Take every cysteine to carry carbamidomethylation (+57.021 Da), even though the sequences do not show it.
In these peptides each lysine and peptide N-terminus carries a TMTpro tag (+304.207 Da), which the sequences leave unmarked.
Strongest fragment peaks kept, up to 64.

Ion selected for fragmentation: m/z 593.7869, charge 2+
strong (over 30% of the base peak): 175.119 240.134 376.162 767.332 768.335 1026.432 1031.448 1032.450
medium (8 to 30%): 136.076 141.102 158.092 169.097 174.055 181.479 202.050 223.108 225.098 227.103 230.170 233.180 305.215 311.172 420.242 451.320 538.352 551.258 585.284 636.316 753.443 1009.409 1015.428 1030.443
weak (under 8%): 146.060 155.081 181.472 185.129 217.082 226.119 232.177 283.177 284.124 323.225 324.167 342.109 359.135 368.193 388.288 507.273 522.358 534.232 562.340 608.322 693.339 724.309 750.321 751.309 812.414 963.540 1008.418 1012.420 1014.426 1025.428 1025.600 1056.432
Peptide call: DSEGTW[Dioxidation]R, 90%
Elemental formula: C43[13C]7H76N12[15N]2O19
Calculated mass: 1185.5587 Da
Matched intensity: 24%
Backbone bonds with an ion: 5 of 6
Precursor neutral mass: 1185.559 Da
Stretches of unproven order: T5-W6
Peak identities: 175.119 y(1) | 551.258 y(4) | 767.332 y(6) | 420.242 b(1) | 507.273 b(2) | 636.316 b(3) | 693.339 b(4) | 158.092 y(1)-NH3 | 376.162 y(2)-NH3 | 534.232 y(4)-NH3 | 608.322 a(3) | 305.215 whole tag

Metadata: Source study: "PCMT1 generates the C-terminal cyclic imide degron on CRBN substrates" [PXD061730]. The study's record names Homo sapiens and Mus musculus. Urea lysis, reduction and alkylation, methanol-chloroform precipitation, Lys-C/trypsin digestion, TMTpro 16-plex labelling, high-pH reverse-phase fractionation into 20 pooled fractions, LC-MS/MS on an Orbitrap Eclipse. The sample: run type: fraction series; material: hippocampus; tmt channels: wild type and Crbn knockout mice (4 each); fraction: 7. Protein cleavage by trypsin. Spectra were recorded on Orbitrap Eclipse using HCD fragmentation.